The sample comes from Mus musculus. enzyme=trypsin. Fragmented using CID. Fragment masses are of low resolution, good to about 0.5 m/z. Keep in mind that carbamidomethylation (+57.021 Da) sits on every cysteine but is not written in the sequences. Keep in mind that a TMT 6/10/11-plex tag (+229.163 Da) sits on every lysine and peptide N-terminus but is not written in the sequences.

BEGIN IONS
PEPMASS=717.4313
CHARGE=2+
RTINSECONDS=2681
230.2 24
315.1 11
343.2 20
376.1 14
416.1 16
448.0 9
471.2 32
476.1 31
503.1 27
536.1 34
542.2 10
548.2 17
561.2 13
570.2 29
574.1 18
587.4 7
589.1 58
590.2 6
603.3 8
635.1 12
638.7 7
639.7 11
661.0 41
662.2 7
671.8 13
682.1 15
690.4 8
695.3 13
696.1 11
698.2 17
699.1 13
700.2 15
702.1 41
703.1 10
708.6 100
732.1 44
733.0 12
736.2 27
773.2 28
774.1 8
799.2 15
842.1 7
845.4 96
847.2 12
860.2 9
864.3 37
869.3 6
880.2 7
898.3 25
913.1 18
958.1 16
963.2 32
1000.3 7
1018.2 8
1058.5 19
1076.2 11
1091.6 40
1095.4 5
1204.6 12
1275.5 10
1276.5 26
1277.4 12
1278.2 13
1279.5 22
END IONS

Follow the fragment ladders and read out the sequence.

Taking the precursor at m/z 717.4313 with its charge of 2+, we get a neutral mass of 1432.848 Da.

The y ions, taken from the C-terminus, build up from water plus a proton (19.018):
y1 376.1: +357.1 = K(+229.16)
y2 536.1: +160.0 = C(+57.02)
y3 635.1: +99.0 = V
y4 736.2: +101.1 = T
y5 864.3: +128.1 = Q
y6 963.2: +98.9 = V
y7 1091.6: +128.4 = Q
From the final y ion to the full peptide (MH+): 342.3 = L/I with the terminal +229.16

b ions: N-terminus first, starting mass one proton (1.007):
b1 343.2: +342.2 = L/I with the terminal +229.16
b2 471.2: +128.0 = Q
b3 570.2: +99.0 = V
b4 698.2: +128.0 = Q
b5 799.2: +101.0 = T
b6 898.3: +99.1 = V
b7 1058.5: +160.2 = C(+57.02)
Last b ion to whole peptide (MH+, less water): 357.3 = K(+229.16)

So the match is LQVQTVCK, and its mass works out to 1432.848 Da. The ladders do not distinguish L from I.

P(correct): 99%
Assignments: a1 = 315.1, b1 = 343.2, y1 = 376.1, b2 = 471.2, y2 = 536.1, a3 = 542.2, b3 = 570.2, y3 = 635.1, b4 = 698.2, p-H2O^2 = 708.6, y4 = 736.2, b5 = 799.2, y5-NH3 = 847.2, y5 = 864.3, b6-H2O = 880.2, b6 = 898.3, y6 = 963.2, b7 = 1058.5, y7 = 1091.6